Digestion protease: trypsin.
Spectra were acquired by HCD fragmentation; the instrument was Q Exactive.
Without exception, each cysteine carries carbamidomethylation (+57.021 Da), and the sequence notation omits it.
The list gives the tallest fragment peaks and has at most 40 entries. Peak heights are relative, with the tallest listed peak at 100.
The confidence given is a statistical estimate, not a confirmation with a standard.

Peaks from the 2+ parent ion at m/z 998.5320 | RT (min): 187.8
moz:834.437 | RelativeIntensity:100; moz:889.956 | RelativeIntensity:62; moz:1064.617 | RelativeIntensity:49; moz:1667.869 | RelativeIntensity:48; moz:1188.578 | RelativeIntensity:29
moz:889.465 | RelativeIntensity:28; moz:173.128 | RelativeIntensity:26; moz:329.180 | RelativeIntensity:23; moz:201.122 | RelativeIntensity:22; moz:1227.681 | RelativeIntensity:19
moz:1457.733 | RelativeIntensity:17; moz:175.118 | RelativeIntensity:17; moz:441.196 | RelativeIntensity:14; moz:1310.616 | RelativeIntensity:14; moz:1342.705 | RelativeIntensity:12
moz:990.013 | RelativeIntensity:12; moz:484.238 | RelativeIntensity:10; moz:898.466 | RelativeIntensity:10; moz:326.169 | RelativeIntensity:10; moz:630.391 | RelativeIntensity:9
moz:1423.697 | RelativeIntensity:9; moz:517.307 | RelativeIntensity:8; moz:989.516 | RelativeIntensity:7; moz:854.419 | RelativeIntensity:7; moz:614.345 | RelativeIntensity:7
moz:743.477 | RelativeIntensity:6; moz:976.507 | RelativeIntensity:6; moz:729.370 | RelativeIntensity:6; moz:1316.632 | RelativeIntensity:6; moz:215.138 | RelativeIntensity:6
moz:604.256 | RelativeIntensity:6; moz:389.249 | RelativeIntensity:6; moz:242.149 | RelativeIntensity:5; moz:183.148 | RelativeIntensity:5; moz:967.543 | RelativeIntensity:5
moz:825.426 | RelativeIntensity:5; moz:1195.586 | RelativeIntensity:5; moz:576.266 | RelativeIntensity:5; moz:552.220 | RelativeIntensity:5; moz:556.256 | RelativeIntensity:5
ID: TVQPIDDYPSHLLQTLR
Probability correct: 0.90
Mods: none
Molecular formula: C89H142N24O28
Mass error: +3.5 ppm
Intensity explained: 83%
Backbone bonds with an ion: 11 of 16
Measured neutral mass: 1995.049 Da
Residues whose order the peaks leave open: T1-V2, P4-I5, P9-H11, T15-L16
Marked peaks: 834.437 is y14++, 889.956 is y15-NH3++, 1064.617 is y9+, 1667.869 is y14+, 889.465 is y15-H2O++, 173.128 is a2+, 329.180 is b3+, 201.122 is b2+, 1227.681 is y10+, 1457.733 is y12+, 175.118 is y1+, 441.196 is int. PIDD, 1342.705 is y11+, 990.013 is parent-NH3++, 898.466 is y15++, 326.169 is int. PID, 630.391 is y5+, 517.307 is y4+, 989.516 is parent-H2O++, 614.345 is y10++, 743.477 is y6+, 729.370 is y12++, 215.138 is int. TL, 604.256 is int. PIDDY, 389.249 is y3+, 242.149 is int. LQ, 825.426 is y14-H2O++
Further peaks fit a co-eluting peptide: ELTTEIDNNIEQISSYK/2 at m/z 998.98, with 484.238 is y4+, 854.419 is y7+, 1195.586 is y10+, 1310.616 is y11+, 1423.697 is y12+